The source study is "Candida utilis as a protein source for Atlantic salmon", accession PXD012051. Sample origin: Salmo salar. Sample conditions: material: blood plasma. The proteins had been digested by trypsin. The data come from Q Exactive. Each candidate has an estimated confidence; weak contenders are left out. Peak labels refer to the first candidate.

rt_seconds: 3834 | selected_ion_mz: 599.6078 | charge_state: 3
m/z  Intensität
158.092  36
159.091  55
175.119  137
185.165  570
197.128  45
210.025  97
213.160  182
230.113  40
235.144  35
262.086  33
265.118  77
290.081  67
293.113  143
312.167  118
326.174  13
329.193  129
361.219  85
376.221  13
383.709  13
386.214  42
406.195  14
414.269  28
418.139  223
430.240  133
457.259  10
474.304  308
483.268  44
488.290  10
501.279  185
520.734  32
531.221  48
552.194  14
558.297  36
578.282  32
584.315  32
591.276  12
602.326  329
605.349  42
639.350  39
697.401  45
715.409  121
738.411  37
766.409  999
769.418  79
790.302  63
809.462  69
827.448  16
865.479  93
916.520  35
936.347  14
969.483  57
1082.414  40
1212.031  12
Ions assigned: 175.119 y1 | 329.193 y3 | 430.240 y4 | 501.279 y5 | 602.326 y6 | 715.409 y7 | 290.081 b2 | 418.139 b3 | 531.221 b4 | 790.302 b7 | 1082.414 b9 | 158.092 y1-NH3 | 312.167 y3-NH3 | 483.268 y5-H2O | 584.315 y6-H2O | 697.401 y7-H2O | 936.347 b8-NH3 | 262.086 a2 | 406.195 internal YEL
ID: C[Carbamidomethyl]EQISGDYELTATPGR
Certainty: 0.99
Mods: carbamidomethylation on C1
Elemental formula: C74H117N21O29S
Calculated mass: 1795.8047 Da
Backbone bonds with an ion: 10 of 15
Measured neutral mass: 1795.802 Da